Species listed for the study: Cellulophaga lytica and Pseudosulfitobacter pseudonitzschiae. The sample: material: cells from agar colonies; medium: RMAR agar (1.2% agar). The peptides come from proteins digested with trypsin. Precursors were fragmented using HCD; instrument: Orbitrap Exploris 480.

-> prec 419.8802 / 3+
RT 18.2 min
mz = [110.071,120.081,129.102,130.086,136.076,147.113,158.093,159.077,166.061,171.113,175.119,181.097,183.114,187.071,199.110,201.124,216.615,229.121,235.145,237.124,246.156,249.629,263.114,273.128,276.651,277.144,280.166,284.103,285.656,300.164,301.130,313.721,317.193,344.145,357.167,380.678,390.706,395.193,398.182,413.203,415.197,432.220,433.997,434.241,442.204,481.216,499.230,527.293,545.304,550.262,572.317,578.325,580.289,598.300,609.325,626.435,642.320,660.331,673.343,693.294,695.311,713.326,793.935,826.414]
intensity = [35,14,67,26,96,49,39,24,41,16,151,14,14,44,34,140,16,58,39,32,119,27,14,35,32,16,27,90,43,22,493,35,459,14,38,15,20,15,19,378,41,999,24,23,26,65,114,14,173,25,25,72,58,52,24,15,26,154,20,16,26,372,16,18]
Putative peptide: YHPTVDIDAAR (99%)
Modifications: none | Elemental formula: C55H84N16O18 | Theoretical neutral mass: 1256.6149 Da | Explained intensity: 81% | Cleavages seen: 9 of 10 | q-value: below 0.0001 | Taxon: Cellulophaga lytica | Measured neutral mass: 1256.619 Da | Order not shown by the fragments: Y1-H2
Explained peaks:
* 432.220 = y4
* 301.130 = b2
* 317.193 = y3
* 413.203 = internal-PTVD
* 713.326 = b6
* 545.304 = y5
* 660.331 = y6
* 175.119 = y1
* 201.124 = internal-TV
* 246.156 = y2
* 499.230 = b4
* 136.076 = immonium Y
* 481.216 = b4-H2O
* 580.289 = b5-H2O
* 598.300 = b5
* 187.071 = internal-DA
* 415.197 = y4-NH3
* 158.093 = y1-NH3
* 357.167 = b6 2+
* 110.071 = immonium H
* 199.110 = internal-PT
* 642.320 = y6-H2O
* 695.311 = b6-H2O
* 159.077 = internal-DA-CO
* 300.164 = y3-NH3
* 398.182 = b3
* 826.414 = b7
* 171.113 = internal-PT-CO
* 216.615 = y4 2+
* 527.293 = y5-H2O
* 344.145 = internal-DID
* 183.114 = internal-TV-H2O
* 181.097 = internal-PT-H2O